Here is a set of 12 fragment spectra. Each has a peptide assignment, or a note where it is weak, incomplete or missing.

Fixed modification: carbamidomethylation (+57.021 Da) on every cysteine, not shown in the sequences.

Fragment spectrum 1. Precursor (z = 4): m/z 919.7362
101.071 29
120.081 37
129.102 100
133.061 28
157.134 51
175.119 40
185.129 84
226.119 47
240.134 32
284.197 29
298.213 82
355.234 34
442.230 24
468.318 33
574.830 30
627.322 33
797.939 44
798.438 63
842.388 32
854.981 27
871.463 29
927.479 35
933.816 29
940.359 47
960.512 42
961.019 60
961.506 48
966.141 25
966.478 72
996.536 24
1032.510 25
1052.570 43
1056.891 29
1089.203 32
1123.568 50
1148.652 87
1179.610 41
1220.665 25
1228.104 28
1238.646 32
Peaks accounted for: no ion series assigned
Rank 1: none found
Neutral mass: 3674.916 Da

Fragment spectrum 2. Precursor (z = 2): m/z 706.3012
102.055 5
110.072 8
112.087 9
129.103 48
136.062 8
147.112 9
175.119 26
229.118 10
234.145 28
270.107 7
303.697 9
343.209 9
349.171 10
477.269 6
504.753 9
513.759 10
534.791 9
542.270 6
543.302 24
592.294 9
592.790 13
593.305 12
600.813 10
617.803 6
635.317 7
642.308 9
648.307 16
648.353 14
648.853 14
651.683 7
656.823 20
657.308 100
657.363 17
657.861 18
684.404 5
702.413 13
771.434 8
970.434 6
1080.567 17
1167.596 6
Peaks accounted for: no ion series assigned
Rank 1: none found
Neutral mass: 1410.588 Da

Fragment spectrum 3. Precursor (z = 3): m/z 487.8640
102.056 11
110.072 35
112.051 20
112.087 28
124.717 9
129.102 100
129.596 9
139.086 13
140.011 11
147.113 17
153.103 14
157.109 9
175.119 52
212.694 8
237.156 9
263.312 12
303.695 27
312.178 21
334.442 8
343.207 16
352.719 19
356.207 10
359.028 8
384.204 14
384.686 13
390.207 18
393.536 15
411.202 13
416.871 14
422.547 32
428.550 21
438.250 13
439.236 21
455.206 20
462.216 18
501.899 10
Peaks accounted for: no ion series assigned
Rank 1: unknown
Neutral mass: 1460.570 Da

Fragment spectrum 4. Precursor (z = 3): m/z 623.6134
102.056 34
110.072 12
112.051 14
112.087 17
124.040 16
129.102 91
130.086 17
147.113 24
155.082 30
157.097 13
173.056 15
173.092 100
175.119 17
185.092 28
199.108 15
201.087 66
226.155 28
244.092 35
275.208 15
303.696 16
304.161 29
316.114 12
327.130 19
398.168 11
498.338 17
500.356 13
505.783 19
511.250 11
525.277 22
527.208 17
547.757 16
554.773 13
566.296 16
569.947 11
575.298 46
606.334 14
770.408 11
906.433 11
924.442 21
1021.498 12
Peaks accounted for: no ion series assigned
Rank 1: unassigned
Neutral mass: 1867.818 Da

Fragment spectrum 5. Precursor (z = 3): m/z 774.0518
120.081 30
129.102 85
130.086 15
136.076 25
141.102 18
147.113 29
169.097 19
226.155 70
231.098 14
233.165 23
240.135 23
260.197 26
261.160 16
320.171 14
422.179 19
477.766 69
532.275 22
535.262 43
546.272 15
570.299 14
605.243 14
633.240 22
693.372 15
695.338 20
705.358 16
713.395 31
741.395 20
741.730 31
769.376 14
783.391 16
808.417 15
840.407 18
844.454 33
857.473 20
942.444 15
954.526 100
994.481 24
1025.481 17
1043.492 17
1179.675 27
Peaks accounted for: no ion series assigned
Rank 1: not identified
Neutral mass: 2319.134 Da

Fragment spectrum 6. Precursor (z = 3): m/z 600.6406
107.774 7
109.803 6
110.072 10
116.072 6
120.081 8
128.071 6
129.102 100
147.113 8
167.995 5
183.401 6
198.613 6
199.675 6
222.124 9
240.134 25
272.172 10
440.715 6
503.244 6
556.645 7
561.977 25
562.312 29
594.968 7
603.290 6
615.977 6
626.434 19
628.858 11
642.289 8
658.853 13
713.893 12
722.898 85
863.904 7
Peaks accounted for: no ion series assigned
Rank 1: unknown
Neutral mass: 1798.900 Da

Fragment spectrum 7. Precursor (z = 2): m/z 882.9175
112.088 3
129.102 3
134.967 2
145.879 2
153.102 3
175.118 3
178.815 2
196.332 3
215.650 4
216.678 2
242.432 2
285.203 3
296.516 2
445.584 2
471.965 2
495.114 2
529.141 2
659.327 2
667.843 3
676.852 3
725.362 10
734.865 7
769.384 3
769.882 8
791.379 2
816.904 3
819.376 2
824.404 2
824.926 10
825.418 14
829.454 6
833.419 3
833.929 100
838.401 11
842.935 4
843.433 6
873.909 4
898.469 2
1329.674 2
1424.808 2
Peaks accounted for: no ion series assigned
Rank 1: no peptide assigned
Neutral mass: 1763.820 Da

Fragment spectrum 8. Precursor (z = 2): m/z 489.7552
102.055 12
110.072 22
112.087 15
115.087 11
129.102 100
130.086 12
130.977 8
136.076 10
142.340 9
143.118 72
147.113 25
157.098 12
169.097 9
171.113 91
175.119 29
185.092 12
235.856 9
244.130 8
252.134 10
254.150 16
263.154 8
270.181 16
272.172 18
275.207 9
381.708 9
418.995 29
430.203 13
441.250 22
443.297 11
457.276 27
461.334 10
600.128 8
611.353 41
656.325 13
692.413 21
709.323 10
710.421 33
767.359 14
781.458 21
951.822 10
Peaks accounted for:
129.10 y1-H2O
171.11 b2
143.12 a2
710.42 y7-H3PO4
147.11 y1
130.09 y1-NH3
443.30 y4
275.21 y2
Rank 1: AVS[Phospho]PTAPKK 70%; else AVSPT[Phospho]APKK 25%
The site of the modification is ambiguous.
Source protein: Golgi-associated RAB2 interactor protein 5B (GARIN5B, Q8N5Q1); Protein positions: 519-527; Neutral mass: 977.496 Da

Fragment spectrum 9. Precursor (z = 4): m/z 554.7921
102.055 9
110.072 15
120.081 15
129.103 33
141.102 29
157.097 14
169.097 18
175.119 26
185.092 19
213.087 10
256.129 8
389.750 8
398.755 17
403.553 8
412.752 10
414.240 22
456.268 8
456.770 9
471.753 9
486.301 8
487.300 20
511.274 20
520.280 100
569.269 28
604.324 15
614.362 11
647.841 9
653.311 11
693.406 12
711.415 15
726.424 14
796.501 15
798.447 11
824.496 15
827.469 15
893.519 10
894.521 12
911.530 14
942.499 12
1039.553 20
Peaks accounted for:
520.28 y10-H3PO4^2
141.10 int(PA-CO)
569.27 y10^2
175.12 y1
414.24 b3
487.30 y4
1039.55 y10-H3PO4
185.09 int(PS)
169.10 int(PA)
711.42 b6
824.50 b7
604.32 y12-H3PO4^2
796.50 a7
827.47 y8-H3PO4
726.42 y7-H3PO4
911.53 b8
157.10 int(PS-CO)
693.41 b6-H2O
894.52 b8-H2O isotope
942.50 y9-H3PO4
653.31 y12^2
893.52 b8-H2O
213.09 int(PD)
412.75 b7^2
647.84 y13-H3PO4^2
102.06 immonium E
456.77 b8^2 isotope
471.75 y9-H3PO4^2
256.13 int(SPA)
456.27 b8^2
Rank 1: KRELPSLSPAPDTGLS[Phospho]PSKR 95%
Modifications: phosphorylation on S16; Theoretical neutral mass: 2215.1362 Da; Error: +1.4 ppm; Source protein: Phosphatidylinositol 4-kinase beta (PI4KB, Q9UBF8); Protein positions: 251-270; Neutral mass: 2215.139 Da

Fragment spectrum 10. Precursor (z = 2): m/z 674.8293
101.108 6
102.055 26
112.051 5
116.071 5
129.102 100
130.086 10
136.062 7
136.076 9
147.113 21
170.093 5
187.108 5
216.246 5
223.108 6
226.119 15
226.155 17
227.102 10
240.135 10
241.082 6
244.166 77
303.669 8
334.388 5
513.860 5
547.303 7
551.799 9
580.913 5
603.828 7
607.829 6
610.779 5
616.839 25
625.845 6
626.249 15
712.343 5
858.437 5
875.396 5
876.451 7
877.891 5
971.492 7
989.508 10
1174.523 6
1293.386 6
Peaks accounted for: no ion series assigned
Rank 1: unknown
Neutral mass: 1347.644 Da

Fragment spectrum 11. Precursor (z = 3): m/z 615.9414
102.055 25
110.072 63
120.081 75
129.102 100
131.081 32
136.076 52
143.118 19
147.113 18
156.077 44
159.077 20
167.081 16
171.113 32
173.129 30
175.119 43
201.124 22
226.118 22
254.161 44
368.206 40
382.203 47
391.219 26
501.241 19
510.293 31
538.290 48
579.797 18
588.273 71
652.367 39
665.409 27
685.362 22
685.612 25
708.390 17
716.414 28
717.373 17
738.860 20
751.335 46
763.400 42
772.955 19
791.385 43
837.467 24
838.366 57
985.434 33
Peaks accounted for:
120.08 immonium F
588.27 y6-H3PO4
110.07 immonium H
838.37 y8-H3PO4
136.08 immonium Y
538.29 b4
382.20 b6^2
751.34 y7-H3PO4
254.16 b2
763.40 b6
985.43 y9-H3PO4
131.08 int(SA-CO)
510.29 a4
391.22 b3
102.06 immonium E
226.12 int(PQ)
159.08 int(SA)
501.24 y5-H3PO4
Rank 1: RPHFPQFSYSAS[Phospho]GRE 75%; else RPHFPQFSYS[Phospho]ASGRE 25%
The site of the modification is ambiguous.
Source protein: RAC-gamma serine/threonine-protein kinase (AKT3, Q9Y243); Protein positions: 465-479; Neutral mass: 1844.802 Da

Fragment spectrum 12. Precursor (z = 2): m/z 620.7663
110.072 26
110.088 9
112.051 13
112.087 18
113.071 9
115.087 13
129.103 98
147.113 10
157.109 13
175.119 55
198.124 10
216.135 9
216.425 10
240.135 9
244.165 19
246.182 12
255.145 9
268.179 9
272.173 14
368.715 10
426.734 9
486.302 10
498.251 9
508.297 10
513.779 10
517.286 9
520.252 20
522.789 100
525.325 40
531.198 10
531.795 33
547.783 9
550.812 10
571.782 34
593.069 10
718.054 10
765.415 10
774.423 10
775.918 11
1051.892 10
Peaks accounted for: no ion series assigned
Rank 1: unidentified
Neutral mass: 1239.518 Da

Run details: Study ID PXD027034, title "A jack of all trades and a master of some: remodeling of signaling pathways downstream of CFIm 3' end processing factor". This one is from Homo sapiens. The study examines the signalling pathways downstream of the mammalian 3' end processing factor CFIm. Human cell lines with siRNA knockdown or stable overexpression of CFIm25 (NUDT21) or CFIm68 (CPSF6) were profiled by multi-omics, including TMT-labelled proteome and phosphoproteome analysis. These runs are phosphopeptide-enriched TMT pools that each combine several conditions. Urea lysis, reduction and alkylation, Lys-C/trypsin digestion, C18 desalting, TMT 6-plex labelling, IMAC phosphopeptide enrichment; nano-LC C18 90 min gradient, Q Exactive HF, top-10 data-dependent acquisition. The mass spectrometer was Q Exactive HF.